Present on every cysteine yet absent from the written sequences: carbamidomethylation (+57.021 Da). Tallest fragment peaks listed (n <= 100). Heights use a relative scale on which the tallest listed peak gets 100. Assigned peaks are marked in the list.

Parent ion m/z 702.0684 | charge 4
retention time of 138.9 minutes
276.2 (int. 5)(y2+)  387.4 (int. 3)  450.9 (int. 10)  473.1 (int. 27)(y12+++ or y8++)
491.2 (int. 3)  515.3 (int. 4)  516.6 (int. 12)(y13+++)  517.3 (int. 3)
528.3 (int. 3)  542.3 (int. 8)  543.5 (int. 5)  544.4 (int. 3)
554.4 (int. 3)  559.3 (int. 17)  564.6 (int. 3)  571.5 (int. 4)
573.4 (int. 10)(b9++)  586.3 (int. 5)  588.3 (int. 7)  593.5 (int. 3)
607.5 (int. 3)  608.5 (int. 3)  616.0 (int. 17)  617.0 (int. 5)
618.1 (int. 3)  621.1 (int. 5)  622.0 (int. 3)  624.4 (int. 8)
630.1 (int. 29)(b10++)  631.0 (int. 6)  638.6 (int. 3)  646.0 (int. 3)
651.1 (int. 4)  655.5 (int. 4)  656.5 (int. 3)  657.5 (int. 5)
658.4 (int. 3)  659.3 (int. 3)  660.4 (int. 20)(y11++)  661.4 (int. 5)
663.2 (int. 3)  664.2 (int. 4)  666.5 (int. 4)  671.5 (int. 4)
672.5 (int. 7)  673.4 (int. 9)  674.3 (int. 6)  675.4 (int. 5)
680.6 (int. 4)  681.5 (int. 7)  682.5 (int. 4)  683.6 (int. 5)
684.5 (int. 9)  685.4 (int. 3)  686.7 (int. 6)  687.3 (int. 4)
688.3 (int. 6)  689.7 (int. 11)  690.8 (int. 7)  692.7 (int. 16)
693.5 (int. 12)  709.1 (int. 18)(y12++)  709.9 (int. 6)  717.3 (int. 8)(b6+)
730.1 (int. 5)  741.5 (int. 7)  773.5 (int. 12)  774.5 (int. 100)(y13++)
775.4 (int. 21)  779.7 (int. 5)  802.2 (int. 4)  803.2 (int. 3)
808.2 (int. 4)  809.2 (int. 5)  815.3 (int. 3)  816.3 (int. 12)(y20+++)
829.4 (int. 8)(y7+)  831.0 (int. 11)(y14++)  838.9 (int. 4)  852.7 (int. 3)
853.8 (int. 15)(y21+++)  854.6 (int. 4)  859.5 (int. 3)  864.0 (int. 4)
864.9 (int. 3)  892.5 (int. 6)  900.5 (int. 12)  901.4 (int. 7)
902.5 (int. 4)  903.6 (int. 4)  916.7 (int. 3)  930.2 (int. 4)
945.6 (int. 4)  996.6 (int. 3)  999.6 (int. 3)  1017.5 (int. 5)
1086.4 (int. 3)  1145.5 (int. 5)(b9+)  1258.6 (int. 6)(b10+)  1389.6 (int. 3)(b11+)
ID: MDLEEVKNWIMPPDYDHSEAETR
Estimated probability: 99%
Modified residues: none
Chemical formula: C121H181N31O42S2
Error: +0.8 ppm
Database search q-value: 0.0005
From protein: Reticulocalbin-3 (CGI_10008850, K1PH89)
Precursor neutral mass: 2804.244 Da
Order not fixed by the main ion series: M1-D2, E4-V6, K7-W9, P13-D16, H17-E21, T22-R23

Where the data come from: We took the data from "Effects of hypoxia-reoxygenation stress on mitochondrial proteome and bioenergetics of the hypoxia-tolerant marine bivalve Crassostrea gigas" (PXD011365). Biological source: Magallana gigas. Experimental condition: material: gill mitochondria; extract: phosphoprotein-enriched mitochondrial proteins. Digestion of the proteins employed trypsin. Fragmentation was done with CID. MS2 resolution: low (0.5 m/z tolerance).